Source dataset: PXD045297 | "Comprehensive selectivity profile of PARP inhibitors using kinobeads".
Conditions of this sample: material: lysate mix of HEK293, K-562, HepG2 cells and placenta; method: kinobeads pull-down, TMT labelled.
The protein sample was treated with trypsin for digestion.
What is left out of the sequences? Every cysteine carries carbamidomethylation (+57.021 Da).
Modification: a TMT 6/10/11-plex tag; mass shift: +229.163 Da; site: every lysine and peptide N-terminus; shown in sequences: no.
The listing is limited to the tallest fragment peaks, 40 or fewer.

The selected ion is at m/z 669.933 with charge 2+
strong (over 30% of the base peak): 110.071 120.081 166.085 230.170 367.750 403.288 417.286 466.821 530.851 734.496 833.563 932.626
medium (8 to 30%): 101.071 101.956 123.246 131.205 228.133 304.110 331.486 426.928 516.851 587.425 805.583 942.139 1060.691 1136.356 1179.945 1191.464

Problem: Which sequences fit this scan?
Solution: KFVVQLF, 0.99

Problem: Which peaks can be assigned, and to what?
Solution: 101.071 is imm Q; 120.081 is imm F; 166.085 is y1; 228.133 is int(VQ); 230.170 is tag ion; 466.821 is b4++; 530.851 is b5++; 587.425 is b1; 734.496 is b2; 805.583 is a3; 833.563 is b3; 932.626 is b4; 1060.691 is b5

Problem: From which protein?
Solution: Isochorismatase domain-containing protein 1 (ISOC1, Q96CN7), residues 67 to 73.

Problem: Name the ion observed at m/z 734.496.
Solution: The signal at m/z 734.496 is annotated b2: the first 2 residues (KF), charge 1+.